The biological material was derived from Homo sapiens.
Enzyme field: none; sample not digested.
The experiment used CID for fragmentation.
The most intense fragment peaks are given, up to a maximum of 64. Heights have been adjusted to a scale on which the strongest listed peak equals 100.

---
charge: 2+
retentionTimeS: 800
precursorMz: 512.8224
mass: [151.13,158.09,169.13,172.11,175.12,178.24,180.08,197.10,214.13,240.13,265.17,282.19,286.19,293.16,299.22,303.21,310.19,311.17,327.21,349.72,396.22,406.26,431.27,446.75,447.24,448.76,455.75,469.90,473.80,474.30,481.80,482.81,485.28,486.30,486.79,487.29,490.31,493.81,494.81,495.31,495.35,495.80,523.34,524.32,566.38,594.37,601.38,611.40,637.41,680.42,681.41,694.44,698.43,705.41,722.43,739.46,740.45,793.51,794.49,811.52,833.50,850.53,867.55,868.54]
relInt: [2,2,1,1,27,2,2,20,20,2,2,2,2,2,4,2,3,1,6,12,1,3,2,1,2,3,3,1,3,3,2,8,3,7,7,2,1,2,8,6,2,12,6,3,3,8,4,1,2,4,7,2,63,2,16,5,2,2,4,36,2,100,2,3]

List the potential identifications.
GRIPVAQKR 0.99

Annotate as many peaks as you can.
y1-NH3 (158.09), y1 (175.12), b2-NH3 (197.10), b2 (214.13), y2-NH3 (286.19), a3 (299.22), y2 (303.21), b3-NH3 (310.19), b3 (327.21), y6^2+ (349.72), int(PVAQ) (396.22), y7^2+ (406.26), y3 (431.27), y4-NH3 (485.28), b5 (523.34), int(PVAQK) (524.32), a6 (566.38), b6 (594.37), y5 (601.38), y6-NH3 (681.41), a7 (694.44), y6 (698.43), b7-NH3 (705.41), b7 (722.43), y7-NH3 (794.49), y7 (811.52), b8-NH3 (833.50), b8 (850.53)

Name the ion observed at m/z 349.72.
m/z 349.72 is assigned as y6^2+, that is, the last 6 residues (PVAQKR), charge 2+.